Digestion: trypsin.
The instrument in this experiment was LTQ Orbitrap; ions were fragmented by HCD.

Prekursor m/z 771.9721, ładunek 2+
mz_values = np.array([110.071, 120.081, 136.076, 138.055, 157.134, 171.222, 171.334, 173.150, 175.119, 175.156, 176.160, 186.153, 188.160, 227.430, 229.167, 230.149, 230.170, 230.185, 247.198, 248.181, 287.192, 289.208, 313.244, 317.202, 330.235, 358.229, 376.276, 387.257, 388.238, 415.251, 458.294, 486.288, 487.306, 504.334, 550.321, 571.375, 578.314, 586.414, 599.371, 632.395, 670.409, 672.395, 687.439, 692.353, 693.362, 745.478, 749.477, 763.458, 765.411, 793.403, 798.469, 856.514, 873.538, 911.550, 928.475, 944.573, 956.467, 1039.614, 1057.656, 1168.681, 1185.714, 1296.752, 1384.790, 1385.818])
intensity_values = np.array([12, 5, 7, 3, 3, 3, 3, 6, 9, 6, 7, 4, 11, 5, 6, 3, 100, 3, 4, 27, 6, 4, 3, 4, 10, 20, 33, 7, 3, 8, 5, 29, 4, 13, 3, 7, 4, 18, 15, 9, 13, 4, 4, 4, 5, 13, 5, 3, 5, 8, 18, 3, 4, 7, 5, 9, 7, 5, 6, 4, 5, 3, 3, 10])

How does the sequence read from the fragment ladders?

From precursor m/z 771.9721 and charge 2+, the neutral mass comes to 1541.930 Da.

We read the y series from the C-terminus, starting from water plus a proton (19.018):
y1 376.276: +357.258 = K(+229.16)
y2 504.334: +128.058 = Q
y3 632.395: +128.061 = Q
y4 745.478: +113.083 = L/I
y5 873.538: +128.060 = Q
y6 944.573: +71.035 = A
y7 1057.656: +113.083 = L/I
y8 1185.714: +128.058 = Q
How far from the last y ion to MH+? 357.22 = Q with the terminal +229.16

b series, read from the N-terminus, beginning at a proton (1.007):
b1 358.229: +357.222 = Q with the terminal +229.16
b2 486.288: +128.059 = Q
b3 599.371: +113.083 = L/I
b4 670.409: +71.038 = A
b5 798.469: +128.060 = Q
b6 911.550: +113.081 = L/I
b7 1039.614: +128.064 = Q
Step from the last b ion to MH+ less water: 485.31 = a gap that may be K(+229.16) + Q (this step gives no order)

Answer: the peptide is (+229.16)-QQLAQLQQK(+229.16), with calculated mass 1541.930 Da. Telling L from I takes more than these masses.

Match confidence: 99%
Ions assigned: 230.170 is intact tag, 376.276 is y1, 486.288 is b2, 358.229 is b1, 798.469 is b5, 599.371 is b3, 670.409 is b4, 504.334 is y2, 745.478 is y4, 330.235 is a1, 944.573 is y6, 632.395 is y3, 571.375 is a3, 911.550 is b6, 1057.656 is y7, 1185.714 is y8, 1039.614 is b7, 458.294 is a2, 487.306 is y2-NH3, 873.538 is y5, 1168.681 is y8-NH3, 856.514 is y5-NH3, 763.458 is precursor-NH3(2+)